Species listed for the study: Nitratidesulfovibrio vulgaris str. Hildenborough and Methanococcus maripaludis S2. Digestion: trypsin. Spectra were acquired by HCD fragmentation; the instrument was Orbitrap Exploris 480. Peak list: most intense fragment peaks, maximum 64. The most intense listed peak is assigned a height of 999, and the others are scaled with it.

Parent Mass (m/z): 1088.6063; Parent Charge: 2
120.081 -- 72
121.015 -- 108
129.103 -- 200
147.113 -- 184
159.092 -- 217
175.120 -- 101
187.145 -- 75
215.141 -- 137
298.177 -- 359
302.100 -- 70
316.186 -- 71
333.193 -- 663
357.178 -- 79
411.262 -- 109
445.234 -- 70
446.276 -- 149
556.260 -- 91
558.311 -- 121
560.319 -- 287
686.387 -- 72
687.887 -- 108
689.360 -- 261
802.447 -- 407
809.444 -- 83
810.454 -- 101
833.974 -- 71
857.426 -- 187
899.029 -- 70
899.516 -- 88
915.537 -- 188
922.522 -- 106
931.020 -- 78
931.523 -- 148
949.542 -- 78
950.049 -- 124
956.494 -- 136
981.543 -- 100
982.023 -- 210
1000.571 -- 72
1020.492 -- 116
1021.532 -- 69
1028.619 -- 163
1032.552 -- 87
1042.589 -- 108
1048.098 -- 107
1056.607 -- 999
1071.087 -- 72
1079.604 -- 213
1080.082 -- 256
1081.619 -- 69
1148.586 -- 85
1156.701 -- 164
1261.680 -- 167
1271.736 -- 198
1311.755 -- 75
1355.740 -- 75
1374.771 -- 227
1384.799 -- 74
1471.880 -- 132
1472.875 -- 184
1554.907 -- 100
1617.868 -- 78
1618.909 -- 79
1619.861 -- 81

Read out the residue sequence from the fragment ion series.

From precursor m/z 1088.6063 and charge 2+, the neutral mass comes to 2175.198 Da.

y ladder as read from the C-terminus, with water plus a proton (19.018) as the base:
y1 147.113: +128.095 = K
y2 333.193: +186.080 = W
y3 446.276: +113.083 = L/I
y4 560.319: +114.043 = N
y5 689.360: +129.041 = E
y6 802.447: +113.087 = L/I
y7 915.537: +113.090 = L/I
y8 1028.619: +113.082 = L/I
y9 1156.701: +128.082 = K
y10 1271.736: +115.035 = D
What is left from the last y ion to MH+: 904.47 = an unassigned stretch

Here is the b series, read from the N-terminus and starting from a proton (1.007):
b2 215.141: +214.134 = tentatively L/I + T, order unknown
b3 316.186: +101.045 = T
b5 558.311: +242.125 = tentatively E + L/I, or K + N, order unknown
b 1020.492: +462.181 = an unassigned stretch
b 1148.586: +128.094 = K
b 1261.680: +113.094 = L/I
b 1374.771: +113.091 = L/I

The complement of y 1271.736 lies 347.17 from b 558.311: an unassigned stretch

From these steps alone: <214.134>T<242.125><347.17>DKLLLENLWK. L is written for L/I.

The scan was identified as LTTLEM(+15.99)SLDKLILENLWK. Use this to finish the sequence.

LT weighs 214.132, for the gap of 214.134.
LE weighs 242.127, for the gap of 242.125.
M(+15.99)SL weighs 347.151, for the gap of 347.17.
Whole peptide: calculated 2175.186 Da, measured 2175.198.

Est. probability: 99%
What each peak is: y1-H2O 129.103, y1 147.113, immonium W 159.092, a2 187.145, b2 215.141, b3-H2O 298.177, b3 316.186, y2 333.193, int LEN 357.178, b4-H2O 411.262, int TTLE 445.234, y3 446.276, b5 558.311, y4 560.319, b12(2+) 687.887, y5 689.360, y6 802.447, y7 915.537, b16(2+) 922.522, y15(2+) 931.020, y15(2+) iso1 931.523, y16-CH4SO(2+) 949.542, y16-CH4SO(2+) iso1 950.049, b9-CH4SO 956.494, y16(2+) 981.543, b9 1020.492, y8 1028.619, precursor-CH4SO(2+) 1056.607, precursor-H2O(2+) 1079.604, precursor-NH3(2+) 1080.082, b10 1148.586, y9 1156.701, b11 1261.680, y10 1271.736, b12 1374.771, y11 1384.799, y12 1471.880, y12 iso1 1472.875, y13 1618.909